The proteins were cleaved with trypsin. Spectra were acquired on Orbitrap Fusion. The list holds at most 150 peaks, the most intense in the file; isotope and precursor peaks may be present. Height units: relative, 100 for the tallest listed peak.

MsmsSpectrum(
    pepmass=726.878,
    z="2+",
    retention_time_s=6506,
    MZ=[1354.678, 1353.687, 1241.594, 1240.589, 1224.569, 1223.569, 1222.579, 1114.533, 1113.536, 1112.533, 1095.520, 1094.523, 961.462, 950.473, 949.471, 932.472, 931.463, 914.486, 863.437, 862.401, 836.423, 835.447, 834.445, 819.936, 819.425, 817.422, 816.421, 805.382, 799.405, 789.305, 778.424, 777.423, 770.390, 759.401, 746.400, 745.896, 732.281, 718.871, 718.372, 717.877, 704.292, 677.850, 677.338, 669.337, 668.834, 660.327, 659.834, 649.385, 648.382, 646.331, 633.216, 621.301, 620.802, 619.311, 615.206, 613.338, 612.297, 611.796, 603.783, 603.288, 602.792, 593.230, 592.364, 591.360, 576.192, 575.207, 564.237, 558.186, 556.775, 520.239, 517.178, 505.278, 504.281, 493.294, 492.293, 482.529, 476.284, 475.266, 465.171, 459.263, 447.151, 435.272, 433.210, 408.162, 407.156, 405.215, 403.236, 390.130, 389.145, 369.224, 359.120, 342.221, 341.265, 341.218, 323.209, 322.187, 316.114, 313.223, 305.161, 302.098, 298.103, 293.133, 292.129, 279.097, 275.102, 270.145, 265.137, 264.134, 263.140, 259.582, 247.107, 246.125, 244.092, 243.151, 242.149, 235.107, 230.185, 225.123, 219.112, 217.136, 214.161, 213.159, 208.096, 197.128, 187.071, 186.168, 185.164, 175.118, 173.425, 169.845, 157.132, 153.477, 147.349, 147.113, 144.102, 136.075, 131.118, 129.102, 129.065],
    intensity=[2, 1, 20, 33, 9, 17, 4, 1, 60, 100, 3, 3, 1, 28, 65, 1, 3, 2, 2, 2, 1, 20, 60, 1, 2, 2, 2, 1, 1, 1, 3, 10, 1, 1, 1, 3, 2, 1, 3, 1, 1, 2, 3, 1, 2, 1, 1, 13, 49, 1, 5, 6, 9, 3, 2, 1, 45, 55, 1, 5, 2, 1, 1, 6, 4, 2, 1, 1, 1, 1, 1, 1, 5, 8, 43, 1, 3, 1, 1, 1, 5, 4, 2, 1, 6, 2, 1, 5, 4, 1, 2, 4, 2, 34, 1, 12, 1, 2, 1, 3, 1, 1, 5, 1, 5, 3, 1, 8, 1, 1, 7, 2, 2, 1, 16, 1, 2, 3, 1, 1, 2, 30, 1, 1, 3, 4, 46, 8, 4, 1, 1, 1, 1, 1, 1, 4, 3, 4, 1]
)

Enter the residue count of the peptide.
Length: 13 residues.

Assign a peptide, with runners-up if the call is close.
VLQYDGEGVGLFR
Confidence: 0.99

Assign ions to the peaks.
136.075 (Imm-Y), 175.118 (y1), 185.164 (a2), 186.168 (a2+i), 187.071 (GE internal), 213.159 (b2), 214.161 (b2+i), 242.149 (LQ internal), 243.151 (LQ internal+i), 244.092 (GEG internal), 264.134 (QY-CO internal), 265.137 (QY-CO internal+i), 279.097 (YD internal), 292.129 (QY internal), 293.133 (QY internal+i), 302.098 (DGE internal), 305.161 (y2-NH3), 313.223 (a3), 322.187 (y2), 323.209 (b3-H2O), 341.218 (b3), 342.221 (b3+i), 359.120 (DGEG internal), 405.215 (LQY internal), 407.156 (QYD internal), 408.162 (QYD internal+i), 435.272 (y3), 475.266 (y4-NH3), 476.284 (a4), 492.293 (y4), 493.294 (y4+i), 504.281 (b4), 520.239 (LQYD internal), 556.775 (y10²⁺), 591.360 (y5), 592.364 (y5+i), 611.796 (y11-H2O²⁺), 612.297 (y11-H2O²⁺+i), 619.311 (b5), 620.802 (y11²⁺), 621.301 (y11²⁺+i), 648.382 (y6), 649.385 (y6+i), 668.834 (y12-NH3²⁺), 669.337 (y12-NH3²⁺+i), 677.338 (y12²⁺), 717.877 (parent-H2O²⁺), 718.372 (parent-NH3²⁺), 718.871 (parent-NH3²⁺+i), 777.423 (y7), 778.424 (y7+i), 805.382 (b7), 817.422 (y8-NH3), 834.445 (y8), 835.447 (y8+i), 862.401 (b8), 931.463 (y9-H2O), 932.472 (y9-H2O+i), 949.471 (y9), 950.473 (y9+i), 961.462 (b9), 1094.523 (y10-H2O), 1095.520 (y10-H2O+i), 1112.533 (y10), 1113.536 (y10+i), 1114.533 (y10+2i), 1222.579 (y11-H2O), 1223.569 (y11-NH3), 1224.569 (y11-NH3+i), 1240.589 (y11), 1241.594 (y11+i), 1353.687 (y12)

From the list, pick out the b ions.
b2, b3, b4, b5, b7, b8 and b9.

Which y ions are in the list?
y1, y2, y3, y4, y5, y6, y7, y8, y9, y10, y11 and y12.

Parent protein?
Phosphoenolpyruvate-protein phosphotransferase (ptsI, C0D234, [Clostridium] asparagiforme), residues 282 to 294.